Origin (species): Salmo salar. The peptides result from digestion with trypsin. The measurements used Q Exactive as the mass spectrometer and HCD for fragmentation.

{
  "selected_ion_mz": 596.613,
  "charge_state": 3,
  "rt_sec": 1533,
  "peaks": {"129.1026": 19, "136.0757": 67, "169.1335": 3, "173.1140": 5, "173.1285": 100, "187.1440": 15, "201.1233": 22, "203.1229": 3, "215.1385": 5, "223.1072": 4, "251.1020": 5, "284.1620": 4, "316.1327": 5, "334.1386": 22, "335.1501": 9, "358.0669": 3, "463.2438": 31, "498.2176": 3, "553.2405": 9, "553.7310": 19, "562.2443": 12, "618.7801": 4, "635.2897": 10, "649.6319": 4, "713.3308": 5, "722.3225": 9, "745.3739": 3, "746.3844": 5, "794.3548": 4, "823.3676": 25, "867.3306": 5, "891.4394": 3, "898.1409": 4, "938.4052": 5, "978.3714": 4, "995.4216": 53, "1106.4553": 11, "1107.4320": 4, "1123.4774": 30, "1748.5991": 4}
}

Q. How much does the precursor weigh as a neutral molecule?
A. It comes to 1786.817 Da, via (m/z − 1.00728) × 3.

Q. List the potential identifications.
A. SLYSTIQGDTSGDC(cam)RK
Probability: 99%
Close rivals: none found

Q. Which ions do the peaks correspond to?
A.
* 463.2438 = y(3)
* 635.2897 = y(5)
* 722.3225 = y(6)
* 823.3676 = y(7)
* 938.4052 = y(8)
* 995.4216 = y(9)
* 498.2176 = y(9)++
* 1123.4774 = y(10)
* 562.2443 = y(10)++
* 618.7801 = y(11)++
* 794.3548 = y(14)++
* 201.1233 = b(2)
* 129.1026 = y(1)-H2O
* 1106.4553 = y(10)-NH3
* 553.2405 = y(10)-H2O++
* 553.7310 = y(10)-NH3++
* 173.1285 = a(2)
* 187.1440 = internal TI-CO
* 215.1385 = internal TI
* 223.1072 = internal YS-CO
* 251.1020 = internal YS
* 136.0757 = imm(Y)

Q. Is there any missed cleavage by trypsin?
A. 1 missed, following R15.